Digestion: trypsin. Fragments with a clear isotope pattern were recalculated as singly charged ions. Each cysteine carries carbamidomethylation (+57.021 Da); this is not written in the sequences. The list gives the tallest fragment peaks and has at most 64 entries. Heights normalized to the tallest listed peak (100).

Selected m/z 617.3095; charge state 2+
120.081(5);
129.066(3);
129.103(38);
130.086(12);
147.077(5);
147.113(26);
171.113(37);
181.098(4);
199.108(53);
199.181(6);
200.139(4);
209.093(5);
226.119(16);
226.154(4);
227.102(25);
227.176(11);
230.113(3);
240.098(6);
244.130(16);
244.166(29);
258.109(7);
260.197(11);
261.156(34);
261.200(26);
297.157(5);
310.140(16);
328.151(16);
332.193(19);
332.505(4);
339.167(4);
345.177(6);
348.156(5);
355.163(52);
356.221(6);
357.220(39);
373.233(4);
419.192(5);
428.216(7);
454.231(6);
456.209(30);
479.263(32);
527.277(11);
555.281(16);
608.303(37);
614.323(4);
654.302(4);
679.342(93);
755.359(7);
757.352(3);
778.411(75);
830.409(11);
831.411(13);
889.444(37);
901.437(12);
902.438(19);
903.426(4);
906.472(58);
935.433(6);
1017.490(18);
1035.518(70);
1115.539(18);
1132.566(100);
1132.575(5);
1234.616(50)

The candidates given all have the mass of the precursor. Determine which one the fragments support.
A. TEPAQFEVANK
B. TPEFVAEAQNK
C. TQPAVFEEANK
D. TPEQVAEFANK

Selected: D, TPEQVAEFANK.

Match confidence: 99%
Fragment annotation:
147.11 → y1
261.16 → y2
332.19 → y3
479.26 → y4
608.30 → y5
679.34 → y6
778.41 → y7
906.47 → y8
1035.52 → y9
1132.57 → y10
199.11 → b2
328.15 → b3
456.21 → b4
555.28 → b5
755.36 → b7
129.10 → y1-H2O
130.09 → y1-NH3
244.13 → y2-NH3
889.44 → y8-NH3
1115.54 → y10-NH3
181.10 → b2-H2O
310.14 → b3-H2O
171.11 → a2
428.22 → a4
209.09 → internal-PE-H2O
227.10 → internal-PE
230.11 → internal-EQ-CO
240.10 → internal-EQ-H2O
258.11 → internal-EQ
348.16 → internal-AEF
355.16 → internal-PEQ
419.19 → internal-AEFA
454.23 → internal-PEQV
120.08 → Imm-F